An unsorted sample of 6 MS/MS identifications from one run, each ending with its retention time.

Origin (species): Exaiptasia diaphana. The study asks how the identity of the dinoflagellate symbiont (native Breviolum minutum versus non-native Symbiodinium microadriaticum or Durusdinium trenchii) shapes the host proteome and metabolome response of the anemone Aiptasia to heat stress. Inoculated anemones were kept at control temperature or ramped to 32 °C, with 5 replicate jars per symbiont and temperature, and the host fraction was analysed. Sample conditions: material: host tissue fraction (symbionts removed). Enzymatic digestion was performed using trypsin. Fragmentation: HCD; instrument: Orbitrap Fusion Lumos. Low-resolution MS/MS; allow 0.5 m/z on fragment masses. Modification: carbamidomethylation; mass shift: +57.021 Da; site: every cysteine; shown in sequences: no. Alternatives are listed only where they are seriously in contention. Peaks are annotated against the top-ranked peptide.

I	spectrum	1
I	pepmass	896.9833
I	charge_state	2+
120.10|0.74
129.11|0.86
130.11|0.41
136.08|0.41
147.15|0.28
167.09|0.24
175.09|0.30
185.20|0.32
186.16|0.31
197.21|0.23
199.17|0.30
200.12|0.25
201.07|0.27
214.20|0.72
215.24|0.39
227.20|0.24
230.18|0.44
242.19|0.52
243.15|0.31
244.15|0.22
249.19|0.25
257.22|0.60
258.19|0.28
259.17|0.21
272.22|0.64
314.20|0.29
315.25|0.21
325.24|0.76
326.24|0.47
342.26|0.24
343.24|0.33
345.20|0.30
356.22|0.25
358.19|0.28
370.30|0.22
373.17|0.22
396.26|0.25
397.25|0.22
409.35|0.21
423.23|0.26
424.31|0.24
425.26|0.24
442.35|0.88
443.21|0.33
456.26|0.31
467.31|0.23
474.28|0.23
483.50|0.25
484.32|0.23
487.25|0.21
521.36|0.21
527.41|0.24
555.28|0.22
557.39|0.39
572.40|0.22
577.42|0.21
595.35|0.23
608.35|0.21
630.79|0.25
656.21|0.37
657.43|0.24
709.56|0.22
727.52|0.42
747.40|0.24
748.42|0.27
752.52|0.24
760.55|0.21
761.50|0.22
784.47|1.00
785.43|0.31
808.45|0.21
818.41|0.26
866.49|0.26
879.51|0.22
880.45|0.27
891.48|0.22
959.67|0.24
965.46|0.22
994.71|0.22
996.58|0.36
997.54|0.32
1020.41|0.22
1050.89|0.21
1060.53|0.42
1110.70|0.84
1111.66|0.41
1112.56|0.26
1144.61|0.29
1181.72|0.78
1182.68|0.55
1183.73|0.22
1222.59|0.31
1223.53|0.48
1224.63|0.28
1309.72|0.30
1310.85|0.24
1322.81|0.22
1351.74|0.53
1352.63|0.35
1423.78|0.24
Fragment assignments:
b2	129.11
y1	175.09
b3	257.22
y2	272.22
a4	342.26
b4	370.30
y4-NH3	425.26
y4	442.35
y4 iso1	443.21
a5	456.26
b5-NH3	467.31
b5	484.32
y5	557.39
b6-NH3	595.35
y7	727.52
y8	784.47
y8 iso1	785.43
b9-NH3 or y9-H2O	879.51
y10	996.58
y11	1110.70
y11 iso1	1111.66
y12	1181.72
y12 iso1	1182.68
y13	1309.72
y13 iso1	1310.85
b14	1351.74
b14 iso1	1352.63
y14	1423.78
Sequence: GAQLNQANVLGAVDGIPR 99%
RT (min): 56.3

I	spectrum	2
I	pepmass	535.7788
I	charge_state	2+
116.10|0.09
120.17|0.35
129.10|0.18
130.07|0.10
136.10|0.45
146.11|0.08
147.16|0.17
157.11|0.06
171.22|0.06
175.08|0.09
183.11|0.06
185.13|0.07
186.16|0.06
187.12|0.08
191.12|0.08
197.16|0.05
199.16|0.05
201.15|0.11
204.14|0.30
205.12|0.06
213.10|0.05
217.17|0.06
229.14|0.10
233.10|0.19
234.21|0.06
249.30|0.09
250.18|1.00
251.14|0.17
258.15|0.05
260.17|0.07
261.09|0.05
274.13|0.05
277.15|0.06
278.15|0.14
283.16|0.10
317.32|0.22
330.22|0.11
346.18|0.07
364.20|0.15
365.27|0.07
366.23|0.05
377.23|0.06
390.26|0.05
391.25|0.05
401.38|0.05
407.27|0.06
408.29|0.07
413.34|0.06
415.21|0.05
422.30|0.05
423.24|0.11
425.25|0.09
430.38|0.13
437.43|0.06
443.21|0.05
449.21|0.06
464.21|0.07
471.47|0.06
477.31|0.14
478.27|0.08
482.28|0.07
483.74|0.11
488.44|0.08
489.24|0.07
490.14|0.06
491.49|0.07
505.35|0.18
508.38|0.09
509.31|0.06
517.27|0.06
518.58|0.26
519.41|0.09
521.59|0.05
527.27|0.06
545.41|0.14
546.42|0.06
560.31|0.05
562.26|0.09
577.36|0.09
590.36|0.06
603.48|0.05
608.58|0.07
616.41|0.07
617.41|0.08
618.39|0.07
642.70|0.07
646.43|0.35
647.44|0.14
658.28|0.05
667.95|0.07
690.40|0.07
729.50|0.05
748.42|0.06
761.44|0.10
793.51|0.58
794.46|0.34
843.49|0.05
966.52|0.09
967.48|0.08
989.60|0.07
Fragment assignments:
F immonium	120.17
y1-H2O	129.10
Y immonium	136.10
y1	147.16
y2-NH3	187.12
y2	204.14
a2	250.18
b2-H2O	260.17
b2	278.15
y3	317.32
b3-H2O	407.27
b3-NH3	408.29
y4-NH3	413.34
b3	425.25
y4	430.38
y5	545.41
y5 iso1	546.42
y6	646.43
y6 iso1	647.44
y7	793.51
y7 iso1	794.46
Sequence: NYFTDLLGK 99%
RT (min): 61.5

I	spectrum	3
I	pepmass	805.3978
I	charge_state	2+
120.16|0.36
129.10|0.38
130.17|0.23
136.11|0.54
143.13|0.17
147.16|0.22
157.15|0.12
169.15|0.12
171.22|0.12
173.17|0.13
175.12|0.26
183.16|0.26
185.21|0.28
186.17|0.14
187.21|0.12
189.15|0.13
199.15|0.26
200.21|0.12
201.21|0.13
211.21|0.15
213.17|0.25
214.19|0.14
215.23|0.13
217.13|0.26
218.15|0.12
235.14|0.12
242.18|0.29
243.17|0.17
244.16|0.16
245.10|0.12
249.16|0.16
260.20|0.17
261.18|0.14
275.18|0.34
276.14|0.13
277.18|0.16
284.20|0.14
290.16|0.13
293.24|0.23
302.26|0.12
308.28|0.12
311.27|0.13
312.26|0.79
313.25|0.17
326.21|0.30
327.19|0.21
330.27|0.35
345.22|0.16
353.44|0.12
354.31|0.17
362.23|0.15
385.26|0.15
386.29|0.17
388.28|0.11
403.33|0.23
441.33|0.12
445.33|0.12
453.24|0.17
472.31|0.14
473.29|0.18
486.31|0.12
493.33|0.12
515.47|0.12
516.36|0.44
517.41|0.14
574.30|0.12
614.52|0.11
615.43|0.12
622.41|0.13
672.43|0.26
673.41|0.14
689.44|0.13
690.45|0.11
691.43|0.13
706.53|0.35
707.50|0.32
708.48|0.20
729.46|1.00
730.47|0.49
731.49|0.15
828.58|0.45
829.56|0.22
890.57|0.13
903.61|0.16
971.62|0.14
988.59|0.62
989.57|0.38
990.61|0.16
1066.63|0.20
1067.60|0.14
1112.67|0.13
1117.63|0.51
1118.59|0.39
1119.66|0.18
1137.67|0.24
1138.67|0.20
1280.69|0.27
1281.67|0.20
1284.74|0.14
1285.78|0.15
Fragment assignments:
y1-H2O	129.10
Y immonium	136.11
y1	147.16
a2	189.15
b2-H2O	199.15
y2-NH3	201.21
b2	217.13
y3	275.18
a3	302.26
b3-H2O	312.26
b3	330.27
y4-H2O	385.26
y4-NH3	386.29
y4	403.33
b4	493.33
y5	516.36
y5 iso1	517.41
y6	615.43
b5	622.41
y7	672.43
y7 iso1	673.41
y8	729.46
y8 iso1	730.47
y9	828.58
y9 iso1	829.56
y10	988.59
y10 iso1	989.57
y11	1117.63
y11 iso1	1118.59
y12	1280.69
y12 iso1	1281.67
Sequence: DTLYECVGGVLQGAK 99%
RT (min): 59.9

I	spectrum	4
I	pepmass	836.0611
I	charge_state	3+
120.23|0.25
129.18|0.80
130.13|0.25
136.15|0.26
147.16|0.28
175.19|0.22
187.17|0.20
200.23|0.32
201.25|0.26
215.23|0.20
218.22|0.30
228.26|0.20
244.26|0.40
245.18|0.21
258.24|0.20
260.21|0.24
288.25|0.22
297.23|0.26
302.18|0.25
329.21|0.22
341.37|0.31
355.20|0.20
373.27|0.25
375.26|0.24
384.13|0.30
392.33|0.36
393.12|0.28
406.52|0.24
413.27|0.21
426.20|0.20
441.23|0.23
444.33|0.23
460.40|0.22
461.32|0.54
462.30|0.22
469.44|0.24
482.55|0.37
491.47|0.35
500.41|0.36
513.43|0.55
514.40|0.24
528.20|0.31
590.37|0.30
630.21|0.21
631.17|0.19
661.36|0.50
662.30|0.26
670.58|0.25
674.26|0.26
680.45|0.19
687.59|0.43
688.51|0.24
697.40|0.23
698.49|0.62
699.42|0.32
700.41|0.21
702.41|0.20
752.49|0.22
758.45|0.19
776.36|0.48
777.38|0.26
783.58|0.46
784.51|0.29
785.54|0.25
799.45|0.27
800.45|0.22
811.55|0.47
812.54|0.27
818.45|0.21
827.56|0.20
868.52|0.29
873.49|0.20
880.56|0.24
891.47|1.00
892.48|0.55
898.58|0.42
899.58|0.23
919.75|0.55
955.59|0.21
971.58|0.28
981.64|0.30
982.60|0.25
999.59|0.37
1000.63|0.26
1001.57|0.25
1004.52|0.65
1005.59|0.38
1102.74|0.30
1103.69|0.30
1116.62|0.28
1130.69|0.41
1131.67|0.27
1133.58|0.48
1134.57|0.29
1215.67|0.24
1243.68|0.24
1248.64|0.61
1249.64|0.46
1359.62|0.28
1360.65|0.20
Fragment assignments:
a1 or y1-H2O	129.18
y1	147.16
y2	218.22
y3-H2O	329.21
b7^2	406.52
y4	461.32
y4 iso1	462.30
b9^2	500.41
b4	513.43
b4 iso1	514.40
y5	590.37
b11^2	630.21
y6	661.36
y6 iso1	662.30
b12^2	687.59
b6	698.49
b6 iso1	699.42
y7-H2O	758.45
y7	776.36
y7 iso1	777.38
b14-H2O^2	799.45
b7	811.55
b7 iso1	812.54
b8-H2O	880.56
y8	891.47
y8 iso1	892.48
b8	898.58
b8 iso1	899.58
b9-H2O	981.64
b9	999.59
b9 iso1	1000.63
y9	1004.52
y9 iso1	1005.59
y20-H2O^2 or a10	1102.74
b10	1130.69
b10 iso1	1131.67
y10	1133.58
y10 iso1	1134.57
y11	1248.64
y11 iso1	1249.64
y12-NH3	1359.62
y12-NH3 iso1	1360.65
Sequence: RKLDGQISTMQDELDDAENEAK 99%
RT (min): 45.2

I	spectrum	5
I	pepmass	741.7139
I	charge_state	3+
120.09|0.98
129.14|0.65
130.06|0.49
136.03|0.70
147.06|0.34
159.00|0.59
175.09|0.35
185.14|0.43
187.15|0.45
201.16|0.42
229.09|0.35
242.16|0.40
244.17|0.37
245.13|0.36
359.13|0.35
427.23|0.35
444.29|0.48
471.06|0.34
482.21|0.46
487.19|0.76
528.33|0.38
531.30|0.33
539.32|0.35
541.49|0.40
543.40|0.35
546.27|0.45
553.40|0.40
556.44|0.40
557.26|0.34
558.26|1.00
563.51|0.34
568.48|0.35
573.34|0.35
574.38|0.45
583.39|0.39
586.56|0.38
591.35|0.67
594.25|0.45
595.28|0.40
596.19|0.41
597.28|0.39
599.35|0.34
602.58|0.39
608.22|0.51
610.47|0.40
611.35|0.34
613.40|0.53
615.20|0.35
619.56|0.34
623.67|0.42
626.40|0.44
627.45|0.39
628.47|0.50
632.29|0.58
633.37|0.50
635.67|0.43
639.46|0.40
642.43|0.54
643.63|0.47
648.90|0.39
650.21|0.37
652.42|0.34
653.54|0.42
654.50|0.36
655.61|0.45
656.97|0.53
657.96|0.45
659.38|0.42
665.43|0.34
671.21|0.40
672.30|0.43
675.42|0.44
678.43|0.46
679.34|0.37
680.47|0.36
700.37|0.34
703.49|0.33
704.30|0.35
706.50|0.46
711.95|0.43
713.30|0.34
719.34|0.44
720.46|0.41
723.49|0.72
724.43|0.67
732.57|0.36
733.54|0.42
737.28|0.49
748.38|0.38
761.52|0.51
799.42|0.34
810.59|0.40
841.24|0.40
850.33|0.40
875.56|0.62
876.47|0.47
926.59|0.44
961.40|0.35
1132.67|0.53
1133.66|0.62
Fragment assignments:
F immonium	120.09
Y immonium	136.03
y1	175.09
y4	444.29
y5-H2O	573.34
y5	591.35
y12^2	623.67
b6	737.28
y7	761.52
b7	850.33
y8	875.56
y11	1132.67
Sequence: EEADEYIQIGSLNGLFVLGR 99%
RT (min): 80.5

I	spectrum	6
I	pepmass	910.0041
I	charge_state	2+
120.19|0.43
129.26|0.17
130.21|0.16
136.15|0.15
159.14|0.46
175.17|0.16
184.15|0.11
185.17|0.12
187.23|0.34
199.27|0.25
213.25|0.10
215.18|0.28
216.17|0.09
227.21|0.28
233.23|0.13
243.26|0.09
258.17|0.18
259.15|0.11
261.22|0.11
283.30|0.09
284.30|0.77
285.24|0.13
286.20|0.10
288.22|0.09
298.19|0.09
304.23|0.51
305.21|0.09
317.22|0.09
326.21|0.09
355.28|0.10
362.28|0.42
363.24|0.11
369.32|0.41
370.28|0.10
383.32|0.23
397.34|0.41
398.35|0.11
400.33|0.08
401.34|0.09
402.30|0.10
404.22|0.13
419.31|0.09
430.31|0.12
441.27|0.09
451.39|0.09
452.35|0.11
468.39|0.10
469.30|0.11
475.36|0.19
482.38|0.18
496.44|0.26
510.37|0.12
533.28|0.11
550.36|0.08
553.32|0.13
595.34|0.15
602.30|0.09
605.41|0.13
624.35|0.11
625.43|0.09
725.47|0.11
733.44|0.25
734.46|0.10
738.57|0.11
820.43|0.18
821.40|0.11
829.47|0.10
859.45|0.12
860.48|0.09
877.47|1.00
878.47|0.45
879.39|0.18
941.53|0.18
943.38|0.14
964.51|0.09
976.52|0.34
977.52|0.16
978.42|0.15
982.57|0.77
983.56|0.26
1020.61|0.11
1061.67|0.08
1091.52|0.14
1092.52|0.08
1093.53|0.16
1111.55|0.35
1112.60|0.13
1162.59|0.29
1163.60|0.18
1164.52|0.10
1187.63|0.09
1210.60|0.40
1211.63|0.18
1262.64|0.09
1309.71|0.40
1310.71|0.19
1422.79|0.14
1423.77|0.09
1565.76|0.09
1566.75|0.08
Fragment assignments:
F immonium	120.19
a2	199.27
b2	227.21
b3	284.30
a4	369.32
b4	397.34
b4 iso1	398.35
y4	452.35
a5	482.38
b5	510.37
y5	553.32
y6	624.35
y7	725.47
y9-H2O	964.51
y9	982.57
y9 iso1	983.56
y10-H2O	1093.53
y10	1111.55
y10 iso1	1112.60
y11	1210.60
y11 iso1	1211.63
y12	1309.71
y12 iso1	1310.71
y13	1422.79
y13 iso1	1423.77
Sequence: ILGLIVVEPCTATASFK 99%
RT (min): 64.9